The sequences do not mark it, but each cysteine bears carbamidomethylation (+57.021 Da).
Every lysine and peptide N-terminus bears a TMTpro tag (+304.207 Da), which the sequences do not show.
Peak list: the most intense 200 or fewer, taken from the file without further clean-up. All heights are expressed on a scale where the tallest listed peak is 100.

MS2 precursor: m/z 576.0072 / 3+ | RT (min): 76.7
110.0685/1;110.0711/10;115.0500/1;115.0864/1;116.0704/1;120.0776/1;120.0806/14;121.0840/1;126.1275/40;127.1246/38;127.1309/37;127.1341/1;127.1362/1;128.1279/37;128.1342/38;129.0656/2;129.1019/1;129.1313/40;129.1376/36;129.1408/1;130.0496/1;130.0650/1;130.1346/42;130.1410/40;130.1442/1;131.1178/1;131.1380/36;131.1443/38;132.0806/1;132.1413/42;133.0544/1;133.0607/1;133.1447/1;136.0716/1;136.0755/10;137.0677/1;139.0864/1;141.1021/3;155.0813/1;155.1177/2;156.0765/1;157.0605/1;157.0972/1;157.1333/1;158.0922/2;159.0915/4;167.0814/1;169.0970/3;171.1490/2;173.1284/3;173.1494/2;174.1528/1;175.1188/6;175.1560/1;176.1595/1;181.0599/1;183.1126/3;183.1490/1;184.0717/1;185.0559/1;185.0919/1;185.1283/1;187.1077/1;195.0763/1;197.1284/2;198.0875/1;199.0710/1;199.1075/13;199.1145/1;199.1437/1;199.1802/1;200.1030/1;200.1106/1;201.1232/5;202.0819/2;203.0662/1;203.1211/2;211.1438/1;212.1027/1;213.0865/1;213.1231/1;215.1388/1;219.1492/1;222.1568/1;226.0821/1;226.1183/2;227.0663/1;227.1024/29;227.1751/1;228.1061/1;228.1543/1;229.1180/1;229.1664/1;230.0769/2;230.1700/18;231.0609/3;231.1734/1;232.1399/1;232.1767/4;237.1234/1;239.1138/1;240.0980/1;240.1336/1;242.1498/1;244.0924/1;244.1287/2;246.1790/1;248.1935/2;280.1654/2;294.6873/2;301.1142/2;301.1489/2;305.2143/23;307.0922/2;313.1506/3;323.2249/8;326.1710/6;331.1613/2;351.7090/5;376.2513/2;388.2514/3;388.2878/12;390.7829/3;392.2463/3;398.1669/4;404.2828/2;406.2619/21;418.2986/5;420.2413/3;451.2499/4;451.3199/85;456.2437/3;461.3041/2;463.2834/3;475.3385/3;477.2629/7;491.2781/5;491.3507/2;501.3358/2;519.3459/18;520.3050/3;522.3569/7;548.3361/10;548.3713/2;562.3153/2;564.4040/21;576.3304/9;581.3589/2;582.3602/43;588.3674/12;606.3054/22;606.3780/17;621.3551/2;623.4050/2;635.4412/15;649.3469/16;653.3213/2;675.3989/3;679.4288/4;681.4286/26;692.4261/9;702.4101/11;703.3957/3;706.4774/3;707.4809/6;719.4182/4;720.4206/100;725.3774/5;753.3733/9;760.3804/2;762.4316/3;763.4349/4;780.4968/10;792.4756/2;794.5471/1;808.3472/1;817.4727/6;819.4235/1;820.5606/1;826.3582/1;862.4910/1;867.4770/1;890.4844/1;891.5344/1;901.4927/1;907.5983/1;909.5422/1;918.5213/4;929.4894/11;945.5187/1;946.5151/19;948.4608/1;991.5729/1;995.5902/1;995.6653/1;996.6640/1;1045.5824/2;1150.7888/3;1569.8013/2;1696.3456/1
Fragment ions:
* 451.3199 = y1+ +K
* 582.3602 = y2+ +M
* 681.4286 = y3+ +V
* 780.4968 = y4+ +V
* 909.5422 = y5+ +E
* 406.2619 = b1+ +T
* 519.3459 = b2+ +I
* 606.3780 = b3+ +S
* 720.4206 = b4+ +N
* 817.4727 = b5+ +P
* 946.5151 = b6+ +E
* 1045.5824 = b7+ +V
* 891.5344 = y5-H2O+
* 501.3358 = b2-H2O+
* 588.3674 = b3-H2O+
* 702.4101 = b4-H2O+
* 703.3957 = b4-NH3+
* 929.4894 = b6-NH3+
* 491.3507 = a2+
* 692.4261 = a4+
* 918.5213 = a6+
* 171.1490 = int. VV-CO
* 173.1284 = int. IS-CO
* 183.1126 = int. IS-H2O
* 184.0717 = int. SN-H2O
* 199.1075 = int. PE-CO
* 199.1437 = int. VV
* 201.1232 = int. IS
* 202.0819 = int. SN
* 212.1027 = int. NP
* 227.1024 = int. PE
* 229.1180 = int. EV
* 326.1710 = int. PEV
* 305.2143 = cleaved tag
* 126.1275 = tag reporter
* 127.1246 = tag reporter
* 127.1309 = tag reporter
* 127.1341 = tag reporter
* 127.1362 = tag reporter
* 128.1279 = tag reporter
* 128.1342 = tag reporter
* 129.1313 = tag reporter
* 129.1376 = tag reporter
* 129.1408 = tag reporter
* 130.1346 = tag reporter
* 130.1410 = tag reporter
* 130.1442 = tag reporter
* 131.1380 = tag reporter
* 131.1443 = tag reporter
* 132.1413 = tag reporter
* 133.1447 = tag reporter
* 228.1061 = int. PE 13C
Best match: TISNPEVVMK
Reliability: 0.99
Alternatives: none in contention
Modified residues: only the fixed ones | Molecular formula: C64[13C]14H134N14[15N]4O22S | Precursor mass error: +0.3 ppm | Backbone bonds with an ion: 9 of 9 | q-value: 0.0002 | Order taken from the database: none

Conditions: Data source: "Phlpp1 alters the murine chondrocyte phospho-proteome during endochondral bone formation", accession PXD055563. The sample material stems from Mus musculus. The study asks whether the phosphatases Phlpp1 and Phlpp2 regulate endochondral ossification and how their loss changes chondrocyte signaling. Chondrocytes from wild type, Phlpp1-/-, Phlpp2-/- and Phlpp1/2 double knockout mice were profiled by TMTpro-multiplexed total and phospho-proteomics, alongside transcriptomics. Sample details: material: chondrocytes; extract: total protein (unenriched); fraction: 07. The digest was prepared with trypsin. Analysis was carried out on Orbitrap Fusion Lumos.